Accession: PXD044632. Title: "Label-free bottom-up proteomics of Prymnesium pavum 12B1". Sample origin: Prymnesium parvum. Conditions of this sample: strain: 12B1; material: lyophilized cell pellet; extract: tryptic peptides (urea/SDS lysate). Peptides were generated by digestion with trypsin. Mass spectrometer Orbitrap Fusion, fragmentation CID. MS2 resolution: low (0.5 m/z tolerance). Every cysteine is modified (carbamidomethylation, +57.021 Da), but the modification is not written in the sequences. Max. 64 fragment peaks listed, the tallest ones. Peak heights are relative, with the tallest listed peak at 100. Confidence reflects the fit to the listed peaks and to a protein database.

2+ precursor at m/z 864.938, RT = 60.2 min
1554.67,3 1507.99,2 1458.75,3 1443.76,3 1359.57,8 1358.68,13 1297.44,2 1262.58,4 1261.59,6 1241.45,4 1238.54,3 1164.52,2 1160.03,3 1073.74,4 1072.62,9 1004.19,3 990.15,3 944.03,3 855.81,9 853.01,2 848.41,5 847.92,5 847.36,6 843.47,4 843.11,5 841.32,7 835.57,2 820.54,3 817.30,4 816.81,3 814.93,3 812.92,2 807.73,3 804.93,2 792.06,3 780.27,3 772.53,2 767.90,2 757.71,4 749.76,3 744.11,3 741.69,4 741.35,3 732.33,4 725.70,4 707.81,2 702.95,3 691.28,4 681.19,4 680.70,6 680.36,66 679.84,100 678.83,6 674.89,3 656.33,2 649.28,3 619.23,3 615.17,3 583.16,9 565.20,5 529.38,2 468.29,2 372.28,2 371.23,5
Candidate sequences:
#1 VAAEPPPPEPEPELTR (high, 99%)
PTMs: none
Elemental formula: C77H121N19O26
Theoretical neutral mass: 1727.8730 Da
Matched intensity: 42%
Backbone bonds with an ion: 6 of 15
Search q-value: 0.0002
Source protein: Uncharacterized protein (AB1Y20_008757, A0AB34IU49)
Residues: 146-161
Protein's organism: Prymnesium parvum
Ion assignments:
1554.67,3(b15) 1507.99,2(none) 1458.75,3(none) 1443.76,3(none) 1359.57,8(y12 13C) 1358.68,13(y12) 1297.44,2(none) 1262.58,4(y11 13C) 1261.59,6(y11) 1241.45,4(none) 1238.54,3(none) 1164.52,2(y10) 1160.03,3(none) 1073.74,4(none) 1072.62,9(none) 1004.19,3(none) 990.15,3(none) 944.03,3(none) 855.81,9(precursor-H2O 2+) 853.01,2(none) 848.41,5(none) 847.92,5(none) 847.36,6(none) 843.47,4(none) 843.11,5(none) 841.32,7(y7) 835.57,2(none) 820.54,3(none) 817.30,4(none) 816.81,3(none) 814.93,3(none) 812.92,2(none) 807.73,3(none) 804.93,2(none) 792.06,3(none) 780.27,3(none) 772.53,2(none) 767.90,2(none) 757.71,4(none) 749.76,3(none) 744.11,3(none) 741.69,4(none) 741.35,3(b8-H2O) 732.33,4(none) 725.70,4(none) 707.81,2(none) 702.95,3(none) 691.28,4(none) 681.19,4(none) 680.70,6(none) 680.36,66(none) 679.84,100(y12 2+) 678.83,6(none) 674.89,3(none) 656.33,2(none) 649.28,3(none) 619.23,3(none) 615.17,3(y5) 583.16,9(y10 2+) 565.20,5(b6) 529.38,2(none) 468.29,2(b5) 372.28,2(none) 371.23,5(none)